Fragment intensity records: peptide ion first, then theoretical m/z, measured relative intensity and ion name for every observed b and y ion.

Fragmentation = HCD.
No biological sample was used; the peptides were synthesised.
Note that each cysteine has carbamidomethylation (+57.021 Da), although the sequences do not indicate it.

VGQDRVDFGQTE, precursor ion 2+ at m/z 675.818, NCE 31
249.1081 ... 999 y2
1102.5276 ... 729 b10
770.3792 ... 450 b7
974.4690 ... 370 b9
917.4476 ... 360 b8
148.0604 ... 260 y1
551.7675 ... 170 b10 2+
602.2913 ... 130 b11 2+
556.2838 ... 120 b5
655.3522 ... 110 b6
487.7382 ... 60 b9 2+
1251.5601 ... 60 y11
157.0972 ... 50 b2
285.1557 ... 40 b3
459.2274 ... 40 b8 2+
1066.4800 ... 40 y9
377.1667 ... 30 y3
581.2566 ... 30 y5
951.4531 ... 30 y8
1203.5753 ... 30 b11
385.6932 ... 20 b7 2+
400.1827 ... 20 b4
1194.5386 ... 20 y10

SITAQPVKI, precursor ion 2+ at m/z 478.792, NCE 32
756.4614 ... 999 y7
456.3181 ... 909 y4
260.1969 ... 509 y2
201.1234 ... 440 b2
655.4138 ... 160 y6
302.1711 ... 120 b3
584.3766 ... 60 y5
132.1019 ... 40 y1
359.2653 ... 40 y3
373.2082 ... 20 b4
435.2764 ... 20 y8 2+
501.2667 ... 20 b5
413.2451 ... 10 b8 2+
598.3195 ... 10 b6

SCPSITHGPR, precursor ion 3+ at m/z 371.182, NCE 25
432.7379 ... 999 y8 2+
567.2997 ... 240 y5
767.4158 ... 240 y7
248.0699 ... 220 b2
384.2116 ... 160 y7 2+
680.3839 ... 160 y6
466.2521 ... 140 y4
329.1932 ... 130 y3
284.1535 ... 50 y5 2+
340.6956 ... 40 y6 2+
175.1190 ... 30 y1
233.6297 ... 30 y4 2+
272.1717 ... 30 y2

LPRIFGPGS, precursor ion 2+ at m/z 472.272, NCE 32
684.4191 ... 999 b6
830.4519 ... 529 y8
260.1241 ... 320 y3
627.3977 ... 170 b5
838.4934 ... 170 b8
317.1456 ... 140 y4
367.2452 ... 140 b3
733.3992 ... 140 y7
106.0499 ... 120 y1
415.7296 ... 90 y8 2+
480.3293 ... 50 b4
342.7132 ... 40 b6 2+
211.1441 ... 10 b2
391.2396 ... 10 b7 2+

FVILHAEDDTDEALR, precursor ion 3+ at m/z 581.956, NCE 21
749.3626 ... 999 y13 2+
247.1441 ... 200 b2
692.8206 ... 110 y12 2+
798.8969 ... 110 y14 2+
603.3097 ... 90 y5
636.2786 ... 80 y11 2+
693.3146 ... 70 b12 2+
571.2798 ... 60 b10 2+
488.2827 ... 50 y4
359.2401 ... 40 y3
628.7933 ... 40 b11 2+
520.7560 ... 30 b9 2+
704.3574 ... 30 y6
352.6823 ... 20 y6 2+
360.2282 ... 20 b3
819.3843 ... 20 y7
934.4113 ... 20 y8
1040.5048 ... 20 b9
1134.4910 ... 20 y10
175.1190 ... 10 y1
288.2030 ... 10 y2
302.1585 ... 10 y5 2+
405.7291 ... 10 b7 2+

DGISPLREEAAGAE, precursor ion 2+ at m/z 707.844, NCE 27
148.0604 ... 999 y1
1139.5691 ... 659 b11
1042.5164 ... 639 y10
1129.5483 ... 609 y11
598.7990 ... 420 b12 2+
219.0975 ... 410 y2
1068.5320 ... 380 b10
276.1190 ... 370 y3
1196.5906 ... 350 b12
286.1397 ... 330 b3
373.1718 ... 300 b4
997.4949 ... 240 b9
347.1561 ... 230 y4
534.7697 ... 210 b10 2+
1267.6277 ... 190 b13
570.2882 ... 160 b11 2+
565.2778 ... 150 y11 2+
634.3175 ... 140 b13 2+
521.7618 ... 100 y10 2+
832.3795 ... 80 y8
418.1932 ... 70 y5
739.4097 ... 70 b7
868.4523 ... 70 b8
945.4636 ... 60 y9
473.2354 ... 50 y9 2+
499.2511 ... 50 b9 2+
470.2245 ... 40 b5

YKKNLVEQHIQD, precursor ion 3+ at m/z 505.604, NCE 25
627.3537 ... 999 b10 2+
134.0448 ... 886 y1
570.8116 ... 821 b9 2+
373.7316 ... 693 b6 2+
769.3475 ... 693 y6
691.3830 ... 516 b11 2+
262.1034 ... 387 y2
612.3226 ... 258 y10 2+
676.3701 ... 193 y11 2+
438.2529 ... 129 b7 2+
324.1974 ... 113 b5 2+
640.3049 ... 113 y5
375.1874 ... 97 y3
292.1656 ... 81 b2
512.2463 ... 81 y4
647.3875 ... 81 b5
385.1774 ... 64 y6 2+
868.4159 ... 48 y7
434.7116 ... 32 y7 2+
502.2822 ... 32 b8 2+